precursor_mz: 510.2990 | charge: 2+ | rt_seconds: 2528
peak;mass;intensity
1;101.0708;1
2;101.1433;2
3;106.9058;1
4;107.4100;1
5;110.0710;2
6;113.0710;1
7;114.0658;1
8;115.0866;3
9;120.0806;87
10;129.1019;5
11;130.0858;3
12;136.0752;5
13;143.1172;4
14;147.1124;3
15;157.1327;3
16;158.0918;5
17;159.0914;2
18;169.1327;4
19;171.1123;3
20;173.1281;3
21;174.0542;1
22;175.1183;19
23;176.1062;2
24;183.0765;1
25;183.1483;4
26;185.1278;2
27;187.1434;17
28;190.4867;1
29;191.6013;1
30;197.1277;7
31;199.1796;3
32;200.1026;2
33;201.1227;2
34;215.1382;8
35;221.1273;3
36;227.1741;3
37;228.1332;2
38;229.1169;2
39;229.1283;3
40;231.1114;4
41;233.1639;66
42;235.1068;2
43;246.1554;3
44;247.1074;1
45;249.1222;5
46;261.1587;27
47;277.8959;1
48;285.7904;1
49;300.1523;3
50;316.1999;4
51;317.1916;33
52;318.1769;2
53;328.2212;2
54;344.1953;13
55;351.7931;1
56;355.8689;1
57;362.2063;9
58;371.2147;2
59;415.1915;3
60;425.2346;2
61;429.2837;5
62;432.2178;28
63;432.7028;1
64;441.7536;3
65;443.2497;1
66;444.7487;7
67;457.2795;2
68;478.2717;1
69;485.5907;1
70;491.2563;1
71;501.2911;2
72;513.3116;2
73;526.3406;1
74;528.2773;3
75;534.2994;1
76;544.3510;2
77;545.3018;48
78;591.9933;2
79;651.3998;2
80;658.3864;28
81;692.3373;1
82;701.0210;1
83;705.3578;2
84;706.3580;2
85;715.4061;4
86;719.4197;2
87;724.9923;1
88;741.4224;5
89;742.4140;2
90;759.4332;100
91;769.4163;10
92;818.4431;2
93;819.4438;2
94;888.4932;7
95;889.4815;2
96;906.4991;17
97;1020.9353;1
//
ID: LFTLLN(deam)AAR
Conf.: 98%
Other possibilities: -
Modifications: deamidation on N6
Molecular formula: C47H78N12O13
Theoretical neutral mass: 1018.5811 Da
Explained intensity: 81%
Cleavages seen: 8 of 8
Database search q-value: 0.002
Assigned peaks:
mz,ion
759.4332,y7
120.0806,imm(F)
233.1639,a2
545.3018,y5
317.1916,y3
658.3864,y6
432.2178,y4
261.1587,b2
175.1183,y1
906.4991,y8
187.1434,int. TL-28
344.1953,b3-18
362.2063,b3
215.1382,int. TL
197.1277,int. TL-18
888.4932,y8-18
444.7487,y8-18(2+)
158.0918,y1-17
249.1222,int. FT
741.4224,y7-18
231.1114,int. FT-18
246.1554,y2
227.1741,int. LL
229.1283,y2-17
300.1523,int. LN(deam)A
415.1915,y4-17
528.2773,y5-17
221.1273,int. FT-28
199.1796,int. LL-28
371.2147,y7-18(2+)
201.1227,int. LN(deam)-28
229.1169,int. LN(deam)
501.2911,precursor-18(2+)
889.4815,y8-17
457.2795,b4-18
328.2212,int. TLL
443.2497,int. TLLN(deam)

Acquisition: Calculus prewashed and demineralised in EDTA or HCl; pellet extracted with GuHCl; soluble/insoluble fractions processed by 3 kDa ultrafiltration, acetone precipitation or SP3 beads; reduced, alkylated, trypsin digested, C18 zip-tip desalted; LC-MS/MS on Orbitrap Elite or Q Exactive. Sample details: organism: Homo sapiens; material: ancient dental calculus; protein fraction: insoluble (GuHCl). Proteins were proteolysed with trypsin.